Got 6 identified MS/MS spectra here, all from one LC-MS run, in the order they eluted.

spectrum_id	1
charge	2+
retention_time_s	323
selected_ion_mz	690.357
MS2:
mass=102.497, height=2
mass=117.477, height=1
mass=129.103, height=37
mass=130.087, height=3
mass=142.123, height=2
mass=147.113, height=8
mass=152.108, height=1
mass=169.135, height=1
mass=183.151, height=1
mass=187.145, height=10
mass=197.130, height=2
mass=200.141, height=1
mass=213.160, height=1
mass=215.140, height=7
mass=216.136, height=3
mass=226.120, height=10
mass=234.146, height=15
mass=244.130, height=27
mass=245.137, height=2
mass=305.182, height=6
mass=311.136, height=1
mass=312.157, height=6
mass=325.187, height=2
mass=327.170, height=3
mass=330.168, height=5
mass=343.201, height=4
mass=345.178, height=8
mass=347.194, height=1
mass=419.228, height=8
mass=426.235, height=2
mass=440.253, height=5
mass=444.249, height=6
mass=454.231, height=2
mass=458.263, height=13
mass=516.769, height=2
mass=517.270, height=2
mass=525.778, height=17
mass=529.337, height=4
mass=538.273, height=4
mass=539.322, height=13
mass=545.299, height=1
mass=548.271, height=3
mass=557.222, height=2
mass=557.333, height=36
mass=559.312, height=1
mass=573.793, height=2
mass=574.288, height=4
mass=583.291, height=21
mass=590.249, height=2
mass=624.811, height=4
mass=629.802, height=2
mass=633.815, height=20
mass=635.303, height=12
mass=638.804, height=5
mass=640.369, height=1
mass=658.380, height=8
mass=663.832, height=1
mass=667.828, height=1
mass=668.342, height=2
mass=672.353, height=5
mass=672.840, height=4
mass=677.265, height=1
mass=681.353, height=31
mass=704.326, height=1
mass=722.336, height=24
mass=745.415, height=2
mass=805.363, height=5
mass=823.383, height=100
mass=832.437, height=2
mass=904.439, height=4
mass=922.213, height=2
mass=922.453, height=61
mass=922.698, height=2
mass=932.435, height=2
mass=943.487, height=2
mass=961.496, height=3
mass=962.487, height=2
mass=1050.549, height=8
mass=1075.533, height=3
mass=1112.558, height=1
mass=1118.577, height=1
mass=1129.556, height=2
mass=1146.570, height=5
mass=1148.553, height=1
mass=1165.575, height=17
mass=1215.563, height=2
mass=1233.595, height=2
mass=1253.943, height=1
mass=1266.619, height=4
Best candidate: LTDKVTSSENASK
P(correct): 0.99
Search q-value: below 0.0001 | Source protein: serine-type D-Ala-D-Ala carboxypeptidase (DEACI_2545, A0A8S0XY66) | Protein's organism: Acididesulfobacillus acetoxydans | Neutral mass: 1378.699 Da
Peak annotations:
| m/z | ion |
|---|---|
| 147.11 | y(1) |
| 234.15 | y(2) |
| 305.18 | y(3) |
| 419.23 | y(4) |
| 548.27 | y(5) |
| 635.30 | y(6) |
| 722.34 | y(7) |
| 823.38 | y(8) |
| 922.45 | y(9) |
| 1050.55 | y(10) |
| 525.78 | y(10)++ |
| 1165.58 | y(11) |
| 583.29 | y(11)++ |
| 1266.62 | y(12) |
| 633.82 | y(12)++ |
| 215.14 | b(2) |
| 330.17 | b(3) |
| 458.26 | b(4) |
| 557.33 | b(5) |
| 658.38 | b(6) |
| 745.42 | b(7) |
| 961.50 | b(9) |
| 1075.53 | b(10) |
| 538.27 | b(10)++ |
| 1146.57 | b(11) |
| 573.79 | b(11)++ |
| 1233.60 | b(12) |
| 129.10 | y(1)-H2O |
| 130.09 | y(1)-NH3 |
| 216.14 | y(2)-H2O |
| 704.33 | y(7)-H2O |
| 904.44 | y(9)-H2O |
| 516.77 | y(10)-H2O++ |
| 1148.55 | y(11)-NH3 |
| 574.29 | y(11)-H2O++ |
| 624.81 | y(12)-H2O++ |
| 197.13 | b(2)-H2O |
| 312.16 | b(3)-H2O |
| 440.25 | b(4)-H2O |
| 539.32 | b(5)-H2O |
| 640.37 | b(6)-H2O |
| 943.49 | b(9)-H2O |
| 187.15 | a(2) |
| 529.34 | a(5) |
| 1118.58 | a(11) |
| 681.35 | p-H2O++ |
| 244.13 | internal DK |
| 327.17 | internal TDK-H2O |
| 343.20 | internal DKV |
| 345.18 | internal TDK |
| 444.25 | internal TDKV |

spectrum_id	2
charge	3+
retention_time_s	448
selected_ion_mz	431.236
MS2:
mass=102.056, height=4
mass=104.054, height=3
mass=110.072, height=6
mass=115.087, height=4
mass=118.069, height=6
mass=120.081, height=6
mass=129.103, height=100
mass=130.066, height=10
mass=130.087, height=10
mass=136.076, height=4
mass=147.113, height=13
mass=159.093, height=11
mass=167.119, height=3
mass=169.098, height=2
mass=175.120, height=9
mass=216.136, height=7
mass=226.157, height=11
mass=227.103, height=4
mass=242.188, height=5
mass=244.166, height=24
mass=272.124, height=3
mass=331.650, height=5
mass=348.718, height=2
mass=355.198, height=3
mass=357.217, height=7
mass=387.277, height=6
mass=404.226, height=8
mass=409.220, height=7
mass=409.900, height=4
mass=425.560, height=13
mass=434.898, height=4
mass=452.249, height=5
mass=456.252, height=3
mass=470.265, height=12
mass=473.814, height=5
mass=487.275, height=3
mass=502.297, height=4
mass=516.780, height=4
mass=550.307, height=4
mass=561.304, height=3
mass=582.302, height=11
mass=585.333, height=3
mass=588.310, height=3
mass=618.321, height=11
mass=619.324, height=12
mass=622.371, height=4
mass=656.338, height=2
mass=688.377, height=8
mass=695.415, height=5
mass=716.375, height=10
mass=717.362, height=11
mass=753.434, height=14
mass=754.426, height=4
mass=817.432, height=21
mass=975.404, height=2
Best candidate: KMSKPAM[+15.9949]DVLR
P(correct): 0.99
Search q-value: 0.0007 | Source protein: RNA polymerase sigma factor 54 interaction domain protein (DEACI_0791, A0A8S0X6T4) | Protein's organism: Acididesulfobacillus acetoxydans | Neutral mass: 1290.686 Da
Peak annotations:
| m/z | ion |
|---|---|
| 175.12 | y(1) |
| 387.28 | y(3) |
| 502.30 | y(4) |
| 817.43 | y(7) |
| 409.22 | y(7)++ |
| 516.78 | y(9)++ |
| 582.30 | y(10)++ |
| 753.43 | y(7)-CH4SO |
| 550.31 | y(10)-CH4SO++ |
| 425.56 | p-NH3+++ |
| 104.05 | imm(M) |

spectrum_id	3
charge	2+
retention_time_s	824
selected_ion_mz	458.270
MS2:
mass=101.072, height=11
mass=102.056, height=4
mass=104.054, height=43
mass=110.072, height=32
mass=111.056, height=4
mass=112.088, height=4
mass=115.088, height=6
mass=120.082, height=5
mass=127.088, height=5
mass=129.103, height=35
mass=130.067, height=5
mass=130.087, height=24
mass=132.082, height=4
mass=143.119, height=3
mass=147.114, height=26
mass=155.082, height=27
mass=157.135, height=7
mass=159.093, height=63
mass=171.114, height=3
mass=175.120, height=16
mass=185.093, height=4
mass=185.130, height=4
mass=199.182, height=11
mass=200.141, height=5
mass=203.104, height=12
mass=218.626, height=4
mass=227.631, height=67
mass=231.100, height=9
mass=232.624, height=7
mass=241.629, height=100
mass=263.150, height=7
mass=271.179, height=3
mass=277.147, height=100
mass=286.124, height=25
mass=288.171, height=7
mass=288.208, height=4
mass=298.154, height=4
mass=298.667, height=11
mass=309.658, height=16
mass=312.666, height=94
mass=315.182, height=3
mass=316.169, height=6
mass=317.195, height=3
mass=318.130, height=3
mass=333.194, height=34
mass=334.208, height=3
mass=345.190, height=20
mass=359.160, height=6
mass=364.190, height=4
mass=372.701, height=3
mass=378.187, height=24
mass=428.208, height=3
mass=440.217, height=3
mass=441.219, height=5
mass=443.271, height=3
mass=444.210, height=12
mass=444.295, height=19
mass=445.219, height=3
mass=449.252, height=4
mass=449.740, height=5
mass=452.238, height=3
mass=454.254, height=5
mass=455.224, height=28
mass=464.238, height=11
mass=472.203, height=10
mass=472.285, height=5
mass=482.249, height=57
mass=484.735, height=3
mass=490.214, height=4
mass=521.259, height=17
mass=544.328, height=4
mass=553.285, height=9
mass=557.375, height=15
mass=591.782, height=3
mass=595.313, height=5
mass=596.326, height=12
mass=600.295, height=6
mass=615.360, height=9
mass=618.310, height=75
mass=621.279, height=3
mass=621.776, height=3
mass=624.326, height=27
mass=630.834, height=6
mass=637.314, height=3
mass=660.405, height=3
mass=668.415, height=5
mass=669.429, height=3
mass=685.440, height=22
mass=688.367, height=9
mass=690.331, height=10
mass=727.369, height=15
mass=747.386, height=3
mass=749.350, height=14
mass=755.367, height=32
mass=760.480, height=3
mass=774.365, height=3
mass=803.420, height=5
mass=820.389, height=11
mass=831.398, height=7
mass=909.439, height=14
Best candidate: TEQIGVIR
P(correct): 0.90
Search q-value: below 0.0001 | Source protein: Cobalt-precorrin-3B C(17)-methyltransferase (DEACI_2577, A0A8S0XC25) | Protein's organism: Acididesulfobacillus acetoxydans | Neutral mass: 914.525 Da
Peak annotations:
| m/z | ion |
|---|---|
| 175.12 | y(1) |
| 288.21 | y(2) |
| 444.30 | y(4) |
| 557.38 | y(5) |
| 685.44 | y(6) |
| 231.10 | b(2) |
| 359.16 | b(3) |
| 271.18 | y(2)-NH3 |
| 668.42 | y(6)-NH3 |
| 455.22 | b(4)-NH3 |
| 203.10 | a(2) |
| 101.07 | imm(Q) |
| 102.06 | imm(E) |
| 112.09 | imm(R-NH3) |
Looks chimeric with: RTSHAAMPGMWK, 3+, precursor 458.23. Ions: y(1) 147.11, y(2) 333.19, b(3) 345.19, y(3) 464.24, b(4) 482.25, y(4) 521.26, b(5) 553.29, y(5) 618.31, b(6) 624.33, y(6) 749.35, b(7) 755.37, y(7) 820.39, b(9) 909.44

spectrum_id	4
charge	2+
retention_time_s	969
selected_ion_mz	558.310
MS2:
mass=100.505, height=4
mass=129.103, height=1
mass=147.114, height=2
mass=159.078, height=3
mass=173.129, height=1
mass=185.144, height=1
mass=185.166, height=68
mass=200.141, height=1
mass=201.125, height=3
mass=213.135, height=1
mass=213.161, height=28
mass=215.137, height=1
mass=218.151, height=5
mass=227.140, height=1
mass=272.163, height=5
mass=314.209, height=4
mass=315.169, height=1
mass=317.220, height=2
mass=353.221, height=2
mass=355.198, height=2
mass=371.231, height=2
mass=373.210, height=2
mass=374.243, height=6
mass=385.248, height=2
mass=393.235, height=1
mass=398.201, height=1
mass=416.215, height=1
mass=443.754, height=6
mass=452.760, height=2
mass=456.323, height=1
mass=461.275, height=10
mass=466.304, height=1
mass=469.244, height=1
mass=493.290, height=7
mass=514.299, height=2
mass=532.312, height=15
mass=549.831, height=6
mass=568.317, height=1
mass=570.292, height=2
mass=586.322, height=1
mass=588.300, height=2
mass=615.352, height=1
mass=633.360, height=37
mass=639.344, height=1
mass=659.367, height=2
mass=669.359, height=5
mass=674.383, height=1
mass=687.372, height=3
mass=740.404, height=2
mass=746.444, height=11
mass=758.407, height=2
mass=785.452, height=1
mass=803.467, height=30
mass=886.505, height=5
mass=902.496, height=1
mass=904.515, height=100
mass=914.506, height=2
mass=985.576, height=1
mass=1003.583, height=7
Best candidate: TGLNPQTKEK
P(correct): 0.90
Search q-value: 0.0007 | Source protein: Bacterial DNA-binding protein (DEACI_0534, A0A8S0X396) | Protein's organism: Acididesulfobacillus acetoxydans | Neutral mass: 1114.605 Da
Peak annotations:
| m/z | ion |
|---|---|
| 147.11 | y(1) |
| 633.36 | y(5) |
| 159.08 | b(2) |
| 272.16 | b(3) |
| 129.10 | y(1)-H2O |
| 615.35 | y(5)-H2O |
Looks chimeric with: LVTGLTASGVAK, 2+, precursor 558.84. Ions: b(2) 213.16, y(2) 218.15, b(3) 314.21, y(3) 317.22, b(4) 371.23, y(4) 374.24, y(5) 461.28, y(6) 532.31, y(8) 746.44, y(9) 803.47, y(10) 904.52, y(11) 1003.58

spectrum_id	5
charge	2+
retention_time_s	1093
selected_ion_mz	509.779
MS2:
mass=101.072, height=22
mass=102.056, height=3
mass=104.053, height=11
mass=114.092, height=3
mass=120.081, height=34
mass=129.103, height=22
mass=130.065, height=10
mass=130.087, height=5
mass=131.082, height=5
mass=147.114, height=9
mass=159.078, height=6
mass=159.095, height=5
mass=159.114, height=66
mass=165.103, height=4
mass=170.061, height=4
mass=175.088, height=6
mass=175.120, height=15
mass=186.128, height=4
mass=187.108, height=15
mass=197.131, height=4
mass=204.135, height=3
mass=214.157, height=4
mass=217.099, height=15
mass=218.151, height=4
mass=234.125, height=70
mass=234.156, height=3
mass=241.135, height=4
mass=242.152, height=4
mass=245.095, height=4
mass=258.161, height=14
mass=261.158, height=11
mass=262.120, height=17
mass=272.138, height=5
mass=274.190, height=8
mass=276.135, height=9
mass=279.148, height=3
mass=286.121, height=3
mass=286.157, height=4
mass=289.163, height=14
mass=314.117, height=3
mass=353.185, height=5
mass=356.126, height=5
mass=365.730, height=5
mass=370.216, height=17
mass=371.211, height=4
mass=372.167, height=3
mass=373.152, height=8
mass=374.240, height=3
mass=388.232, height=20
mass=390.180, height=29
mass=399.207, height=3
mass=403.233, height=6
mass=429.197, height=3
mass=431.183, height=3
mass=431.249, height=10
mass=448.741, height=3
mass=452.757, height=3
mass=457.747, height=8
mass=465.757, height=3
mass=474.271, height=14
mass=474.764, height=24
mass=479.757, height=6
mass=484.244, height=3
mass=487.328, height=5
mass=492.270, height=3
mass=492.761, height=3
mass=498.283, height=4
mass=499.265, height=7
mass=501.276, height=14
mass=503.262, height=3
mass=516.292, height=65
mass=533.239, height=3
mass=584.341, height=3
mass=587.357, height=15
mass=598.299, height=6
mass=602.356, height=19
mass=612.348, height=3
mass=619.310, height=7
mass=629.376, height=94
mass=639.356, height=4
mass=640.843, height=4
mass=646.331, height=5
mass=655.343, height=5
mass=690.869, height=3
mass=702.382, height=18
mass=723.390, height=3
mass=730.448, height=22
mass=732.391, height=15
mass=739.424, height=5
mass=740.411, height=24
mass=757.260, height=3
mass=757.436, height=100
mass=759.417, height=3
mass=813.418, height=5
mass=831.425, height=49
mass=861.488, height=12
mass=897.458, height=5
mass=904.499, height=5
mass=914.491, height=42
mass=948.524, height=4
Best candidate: NFQIQVNR
P(correct): 0.99
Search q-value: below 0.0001 | Source protein: PspA/IM30 family (DEACI_2451, A0A8S0WGD1) | Protein's organism: Acididesulfobacillus acetoxydans | Neutral mass: 1017.543 Da
Peak annotations:
| m/z | ion |
|---|---|
| 175.12 | y(1) |
| 289.16 | y(2) |
| 388.23 | y(3) |
| 516.29 | y(4) |
| 629.38 | y(5) |
| 757.44 | y(6) |
| 904.50 | y(7) |
| 452.76 | y(7)++ |
| 262.12 | b(2) |
| 390.18 | b(3) |
| 503.26 | b(4) |
| 272.14 | y(2)-NH3 |
| 498.28 | y(4)-H2O |
| 499.27 | y(4)-NH3 |
| 612.35 | y(5)-NH3 |
| 740.41 | y(6)-NH3 |
| 245.10 | b(2)-NH3 |
| 372.17 | b(3)-H2O |
| 373.15 | b(3)-NH3 |
| 234.13 | a(2) |
| 214.16 | internal QI-CO |
| 242.15 | internal QI |
| 276.14 | internal FQ |
| 101.07 | imm(Q) |
| 120.08 | imm(F) |

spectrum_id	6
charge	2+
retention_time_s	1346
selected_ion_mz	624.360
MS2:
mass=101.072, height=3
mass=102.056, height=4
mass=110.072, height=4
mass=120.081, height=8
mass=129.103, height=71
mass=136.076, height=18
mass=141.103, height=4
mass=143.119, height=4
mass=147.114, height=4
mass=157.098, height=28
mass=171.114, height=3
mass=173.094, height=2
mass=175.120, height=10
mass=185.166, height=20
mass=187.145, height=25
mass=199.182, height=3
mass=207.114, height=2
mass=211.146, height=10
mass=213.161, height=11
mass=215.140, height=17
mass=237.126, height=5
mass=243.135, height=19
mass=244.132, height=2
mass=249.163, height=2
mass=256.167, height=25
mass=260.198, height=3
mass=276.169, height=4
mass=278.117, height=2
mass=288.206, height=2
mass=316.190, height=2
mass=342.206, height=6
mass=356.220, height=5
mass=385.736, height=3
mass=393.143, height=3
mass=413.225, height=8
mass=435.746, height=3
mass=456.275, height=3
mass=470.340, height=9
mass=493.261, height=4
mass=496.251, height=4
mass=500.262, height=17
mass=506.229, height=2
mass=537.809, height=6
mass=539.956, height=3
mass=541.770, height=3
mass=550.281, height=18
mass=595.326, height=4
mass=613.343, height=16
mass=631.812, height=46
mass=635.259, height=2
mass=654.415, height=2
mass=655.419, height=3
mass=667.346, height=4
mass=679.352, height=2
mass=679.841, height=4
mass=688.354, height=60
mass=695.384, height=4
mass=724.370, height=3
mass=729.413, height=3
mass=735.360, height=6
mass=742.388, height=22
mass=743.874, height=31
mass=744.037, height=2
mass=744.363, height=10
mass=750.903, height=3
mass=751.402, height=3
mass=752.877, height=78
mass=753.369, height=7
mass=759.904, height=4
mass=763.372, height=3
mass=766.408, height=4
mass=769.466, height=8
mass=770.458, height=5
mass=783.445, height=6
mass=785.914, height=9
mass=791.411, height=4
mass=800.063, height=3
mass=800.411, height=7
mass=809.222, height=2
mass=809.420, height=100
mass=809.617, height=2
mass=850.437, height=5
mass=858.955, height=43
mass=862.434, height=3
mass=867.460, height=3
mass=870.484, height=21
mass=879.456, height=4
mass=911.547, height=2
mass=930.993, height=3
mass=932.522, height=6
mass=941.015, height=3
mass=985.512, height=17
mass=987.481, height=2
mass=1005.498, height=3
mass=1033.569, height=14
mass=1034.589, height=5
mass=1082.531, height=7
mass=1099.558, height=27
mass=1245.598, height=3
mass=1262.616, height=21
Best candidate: TITYNGQPLLK
P(correct): 0.90
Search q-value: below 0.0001 | Source protein: Phosphate-binding protein (DEACI_0982, A0A8S0X3W3) | Protein's organism: Acididesulfobacillus acetoxydans | Neutral mass: 1246.705 Da
Peak annotations:
| m/z | ion |
|---|---|
| 147.11 | y(1) |
| 260.20 | y(2) |
| 470.34 | y(4) |
| 655.42 | y(6) |
| 769.47 | y(7) |
| 932.52 | y(8) |
| 1033.57 | y(9) |
| 215.14 | b(2) |
| 316.19 | b(3) |
| 129.10 | y(1)-H2O |
| 187.15 | a(2) |
| 101.07 | imm(Q) |
| 136.08 | imm(Y) |
Looks chimeric with: GVVLELYNDKELSHTR, 3+, precursor 625.00. Ions: b(2) 157.10, y(1) 175.12, b(3) 256.17, y(2) 276.17, y(4) 500.26, y(5) 613.34, y(6) 742.39, y(7) 870.48, y(8) 985.51, y(9) 1099.56, y(10) 1262.62

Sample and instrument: The sample material stems from Acididesulfobacillus acetoxydans. Recorded for this sample: strain: DSM 29876; material: cells; medium: anoxic basal medium with glycerol and yeast extract; time: mid-exponential phase; treatment: nitrate as electron acceptor (20 mM nitrate). The protease here was trypsin. Mass spectrometer: Orbitrap Exploris 480. Fragmentation method: HCD.